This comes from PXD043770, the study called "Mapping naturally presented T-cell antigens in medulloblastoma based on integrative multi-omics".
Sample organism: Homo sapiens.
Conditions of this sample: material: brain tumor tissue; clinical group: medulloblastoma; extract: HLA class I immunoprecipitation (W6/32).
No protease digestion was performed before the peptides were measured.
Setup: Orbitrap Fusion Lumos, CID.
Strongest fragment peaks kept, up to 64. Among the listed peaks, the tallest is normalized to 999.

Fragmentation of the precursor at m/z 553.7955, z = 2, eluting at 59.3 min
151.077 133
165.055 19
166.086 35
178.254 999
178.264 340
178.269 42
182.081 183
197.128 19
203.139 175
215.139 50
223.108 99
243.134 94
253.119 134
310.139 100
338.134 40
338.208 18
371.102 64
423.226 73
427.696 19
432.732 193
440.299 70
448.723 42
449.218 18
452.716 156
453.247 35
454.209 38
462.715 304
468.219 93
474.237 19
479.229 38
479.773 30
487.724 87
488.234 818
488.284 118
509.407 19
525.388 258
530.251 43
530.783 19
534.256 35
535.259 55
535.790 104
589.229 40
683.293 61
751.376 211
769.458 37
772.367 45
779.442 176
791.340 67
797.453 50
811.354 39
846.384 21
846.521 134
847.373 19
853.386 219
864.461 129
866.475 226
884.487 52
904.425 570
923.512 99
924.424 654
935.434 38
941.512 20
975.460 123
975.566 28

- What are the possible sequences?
  EIIGRDLSGF
Conf.: near certain
Close rivals: n/a

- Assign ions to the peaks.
  y1 = 166.086; a2 = 215.139; y2 = 223.108; b2 = 243.134; y3 = 310.139; b3-H2O = 338.208; y4 = 423.226; y8 2+ = 432.732; y7 = 751.376; a7 = 769.458; b7-H2O = 779.442; b7 = 797.453; y8 = 864.461; b8-H2O = 866.475; b8 = 884.487; b9-H2O = 923.512; b9 = 941.512

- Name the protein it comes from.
  Nuclear factor of activated T-cells, cytoplasmic 4 (NFATC4, Q14934), residues 883 to 892.

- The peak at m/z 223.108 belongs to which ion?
  m/z: 223.108 | Ion: y2 | Description: the last 2 residues (GF), charge 1+

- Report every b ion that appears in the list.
  b2, b7, b8 and b9.